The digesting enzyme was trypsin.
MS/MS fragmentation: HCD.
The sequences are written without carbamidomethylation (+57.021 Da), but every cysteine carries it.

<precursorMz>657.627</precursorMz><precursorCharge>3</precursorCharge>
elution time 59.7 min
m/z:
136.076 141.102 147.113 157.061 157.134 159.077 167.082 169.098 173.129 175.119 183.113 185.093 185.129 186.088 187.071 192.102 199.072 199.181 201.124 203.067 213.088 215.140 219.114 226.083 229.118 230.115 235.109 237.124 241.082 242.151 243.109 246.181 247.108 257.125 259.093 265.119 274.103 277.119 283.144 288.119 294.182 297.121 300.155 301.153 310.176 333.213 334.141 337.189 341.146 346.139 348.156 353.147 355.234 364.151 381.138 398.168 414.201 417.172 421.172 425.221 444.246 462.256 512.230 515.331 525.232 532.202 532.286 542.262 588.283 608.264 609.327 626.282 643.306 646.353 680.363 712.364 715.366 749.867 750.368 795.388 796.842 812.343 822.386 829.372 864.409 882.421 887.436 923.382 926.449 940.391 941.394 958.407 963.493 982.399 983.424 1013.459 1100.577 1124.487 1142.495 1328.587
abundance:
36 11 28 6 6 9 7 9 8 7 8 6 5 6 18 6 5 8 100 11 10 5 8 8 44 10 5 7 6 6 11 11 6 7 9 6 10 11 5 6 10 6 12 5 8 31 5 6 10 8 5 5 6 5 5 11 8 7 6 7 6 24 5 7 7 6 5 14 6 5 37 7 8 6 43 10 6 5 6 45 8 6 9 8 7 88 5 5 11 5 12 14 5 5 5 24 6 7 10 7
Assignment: DLANQTGEEMSDAFESVK, 99%
Modifications: none; Monoisotopic mass: 1969.8575 Da; Bond coverage: 15 of 17; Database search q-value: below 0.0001; Neutral mass: 1969.859 Da
Explained peaks: y1+ = 147.11, int LA-CO = 157.13, int TG = 159.08, int LA = 185.13, int AN = 186.09, int GE = 187.07, a2+ = 201.12, int SD = 203.07, int AF = 219.11, b2+ = 229.12, int QT = 230.12, int EE-H2O = 241.08, int NQ = 243.11, y2+ = 246.18, int EE = 259.09, int SDA = 274.10, int FE = 277.12, int TGE = 288.12, b3+ = 300.16, y3+ = 333.21, int DAF = 334.14, int FES-H2O = 346.14, int AFE = 348.16, int FES = 364.15, b4+ = 414.20, int SDAF = 421.17, y4-H2O+ = 444.25, y4+ = 462.26, b5-NH3+ = 525.23, b5+ = 542.26, y5+ = 609.33, b6-NH3+ = 626.28, b6+ = 643.31, y6+ = 680.36, y7+ = 795.39, b8-NH3+ = 812.34, b8+ = 829.37, y8-H2O+ = 864.41, y8+ = 882.42, b9-H2O+ = 940.39, b9-NH3+ = 941.39, b9+ = 958.41, y9+ = 1013.46, y10-H2O+ = 1124.49, y10+ = 1142.50
Probable second peptide in the scan: ILQQYPDQCSFYMFK/3 at m/z 656.64, with y2+ = 294.18, b3+ = 355.23, y3+ = 425.22, y4+ = 588.28, b5+ = 646.35, y6+ = 822.39